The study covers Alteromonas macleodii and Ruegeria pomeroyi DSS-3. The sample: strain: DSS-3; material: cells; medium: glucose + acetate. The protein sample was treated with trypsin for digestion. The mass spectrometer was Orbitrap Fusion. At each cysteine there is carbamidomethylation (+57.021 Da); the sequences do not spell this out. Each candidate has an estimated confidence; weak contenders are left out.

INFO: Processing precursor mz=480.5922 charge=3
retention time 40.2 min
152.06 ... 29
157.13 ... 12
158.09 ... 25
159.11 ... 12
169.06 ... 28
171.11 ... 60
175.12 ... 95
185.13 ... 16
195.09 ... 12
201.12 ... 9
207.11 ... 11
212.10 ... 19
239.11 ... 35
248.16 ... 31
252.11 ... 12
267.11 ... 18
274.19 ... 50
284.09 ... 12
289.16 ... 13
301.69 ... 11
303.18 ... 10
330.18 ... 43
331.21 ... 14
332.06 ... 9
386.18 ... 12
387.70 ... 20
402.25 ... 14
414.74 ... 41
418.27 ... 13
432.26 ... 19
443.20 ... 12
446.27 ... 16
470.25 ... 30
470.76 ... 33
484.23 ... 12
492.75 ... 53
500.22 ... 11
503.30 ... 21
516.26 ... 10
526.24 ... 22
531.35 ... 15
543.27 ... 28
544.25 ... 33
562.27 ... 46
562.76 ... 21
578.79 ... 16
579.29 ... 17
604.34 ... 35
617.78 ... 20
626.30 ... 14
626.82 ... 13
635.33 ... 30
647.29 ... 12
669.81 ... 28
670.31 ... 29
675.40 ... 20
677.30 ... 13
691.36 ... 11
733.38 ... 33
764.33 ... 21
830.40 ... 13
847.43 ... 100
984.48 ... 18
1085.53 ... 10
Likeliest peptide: AVLATHNETATGVR (confident)
Mods: none | Monoisotopic mass: 1438.7528 Da | Mass error: +1.3 ppm | Intensity explained: 47% | Bond coverage: 11 of 13 | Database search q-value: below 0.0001 | Source protein: Serine--glyoxylate transaminase, putative (SPOA0144, Q5LL83) | Organism: Ruegeria pomeroyi | Order not fixed by the main ion series: A1-V2, A10-T11
Explained peaks: [(847.43, "y8"), (175.12, "y1"), (171.11, "b2"), (492.75, "y9²⁺"), (274.19, "y2"), (239.11, "TH internal"), (604.34, "y6"), (733.38, "y7"), (635.33, "y12²⁺"), (543.27, "y10²⁺"), (158.09, "y1-NH3"), (503.30, "y5"), (984.48, "y9"), (579.29, "y11²⁺ iso1"), (185.13, "LA internal"), (578.79, "y11²⁺"), (331.21, "y3"), (830.40, "y8-NH3"), (626.82, "y12-NH3²⁺"), (157.13, "LA-CO internal"), (252.11, "HN internal"), (484.23, "y9-NH3²⁺"), (1085.53, "y10")]
Likely co-fragmented peptide: RNDGTMSDCLNR/3 at m/z 480.21, with y2 289.16, b3 386.18, y3 402.25, b4 443.20, b5 544.25, y5 677.30, y6 764.33